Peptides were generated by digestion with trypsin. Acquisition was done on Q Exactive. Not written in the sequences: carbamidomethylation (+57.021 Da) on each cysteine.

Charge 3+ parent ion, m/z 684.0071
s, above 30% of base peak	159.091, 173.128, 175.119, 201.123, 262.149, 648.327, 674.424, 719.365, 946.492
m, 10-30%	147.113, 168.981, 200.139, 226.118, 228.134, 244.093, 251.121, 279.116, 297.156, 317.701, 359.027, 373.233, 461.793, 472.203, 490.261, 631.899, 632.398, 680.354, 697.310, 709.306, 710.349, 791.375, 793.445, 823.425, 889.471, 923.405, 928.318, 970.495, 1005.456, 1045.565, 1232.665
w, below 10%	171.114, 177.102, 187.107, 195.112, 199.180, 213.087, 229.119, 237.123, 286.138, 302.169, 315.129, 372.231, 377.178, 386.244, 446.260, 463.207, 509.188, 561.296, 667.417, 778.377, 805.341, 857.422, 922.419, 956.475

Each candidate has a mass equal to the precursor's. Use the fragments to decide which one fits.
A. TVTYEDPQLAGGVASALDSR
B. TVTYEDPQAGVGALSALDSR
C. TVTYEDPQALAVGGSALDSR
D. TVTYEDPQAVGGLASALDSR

The peptide is TVTYEDPQAVGGLASALDSR (D). b and y ion matches: 10 for A, 12 for B, 11 for C and 14 for D.

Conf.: very strong, 99%
Assigned peaks: a2 173.13, y1 175.12, b2 201.12, internal AVG 228.13, y4-NH3++ 237.12, y2 262.15, internal PQA 297.16, b3 302.17, y3 377.18, y4 490.26, internal TYED 509.19, y5 561.30, y6 648.33, b6 709.31, y7 719.37, y9 889.47, y10 946.49, b9 1005.46, y11 1045.57